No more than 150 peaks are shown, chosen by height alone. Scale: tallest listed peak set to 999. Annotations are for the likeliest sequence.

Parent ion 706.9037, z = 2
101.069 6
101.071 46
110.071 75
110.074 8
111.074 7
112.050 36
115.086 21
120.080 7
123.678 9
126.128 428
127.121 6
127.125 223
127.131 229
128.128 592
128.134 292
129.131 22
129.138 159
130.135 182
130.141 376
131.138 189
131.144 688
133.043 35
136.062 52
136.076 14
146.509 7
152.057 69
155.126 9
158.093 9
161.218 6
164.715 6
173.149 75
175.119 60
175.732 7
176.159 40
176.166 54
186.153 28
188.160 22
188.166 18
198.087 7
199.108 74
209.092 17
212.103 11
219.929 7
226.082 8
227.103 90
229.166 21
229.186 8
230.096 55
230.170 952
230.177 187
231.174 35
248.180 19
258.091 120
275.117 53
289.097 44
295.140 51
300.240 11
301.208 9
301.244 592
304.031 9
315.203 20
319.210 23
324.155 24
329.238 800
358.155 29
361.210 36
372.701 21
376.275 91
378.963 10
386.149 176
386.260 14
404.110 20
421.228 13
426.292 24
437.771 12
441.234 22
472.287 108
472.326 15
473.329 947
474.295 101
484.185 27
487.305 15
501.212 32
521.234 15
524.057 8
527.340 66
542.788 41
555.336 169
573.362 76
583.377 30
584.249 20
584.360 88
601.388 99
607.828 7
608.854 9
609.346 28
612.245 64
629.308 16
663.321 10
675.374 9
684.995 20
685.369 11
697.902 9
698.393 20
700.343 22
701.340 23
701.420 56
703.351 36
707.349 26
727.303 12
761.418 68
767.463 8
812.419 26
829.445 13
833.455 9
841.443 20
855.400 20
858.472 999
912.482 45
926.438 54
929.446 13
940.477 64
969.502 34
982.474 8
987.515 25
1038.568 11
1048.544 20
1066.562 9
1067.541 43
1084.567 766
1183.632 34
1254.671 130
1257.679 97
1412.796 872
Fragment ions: y1 +K(tmt) 376.275; y2 +P 473.329; y3 +Q 601.388; y4 +C(cam) 761.418; y5 +P 858.472; y6 +E 987.515; y7 +P 1084.567; y7++ 542.788; b1 +(tmt)-V 329.238; b2 +P 426.292; b3 +E 555.336; b5 +PC(cam) 812.419; b6 +Q 940.477; y3-H2O 583.377; y3-NH3 584.360; y4-NH3++ 372.701; y5-NH3 841.443; y5-NH3++ 421.228; y6-H2O 969.502; y7-H2O 1066.562; y7-NH3 1067.541; a1 301.244; a3 527.340; a6 912.482; precursor-H2O++ 697.902; precursor-NH3++ 698.393; precursor 1412.796; internal PE-CO 199.108; internal PE-H2O 209.092; internal PE 227.103; internal PC(cam)-CO 230.096; internal PC(cam) 258.091; internal C(cam)Q 289.097; internal PEP 324.155; internal PC(cam)Q 386.149; internal PEPC(cam) 484.185; internal PEPC(cam)Q 612.245; immonium Q 101.071; immonium C(cam) 133.043; intact tag 230.170; tag reporter 126.128; tag reporter 127.121; tag reporter 127.125; tag reporter 127.131; tag reporter 128.128; tag reporter 128.134; tag reporter 129.131; tag reporter 129.138; tag reporter 130.135; tag reporter 130.141; tag reporter 131.138; tag reporter 131.144; intact tag 13C 231.174
Candidate: (tmt)-VPEPC(cam)QPK(tmt) (confidence 99%)
Backbone bonds with an ion: 7 of 7
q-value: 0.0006
Measured neutral mass: 1411.793 Da
Order not fixed by the main ion series: none

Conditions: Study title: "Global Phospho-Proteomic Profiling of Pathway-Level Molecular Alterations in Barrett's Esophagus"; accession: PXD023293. The analysed material came from Homo sapiens. Recorded for this sample: material: esophageal biopsy; multiplexed: Barrett's esophagus, paired adjacent normal and non-Barrett's control biopsies. Proteins were digested with trypsin. Data were collected on Q Exactive HF-X. The software merged each recognised isotope cluster into one peak at charge 1.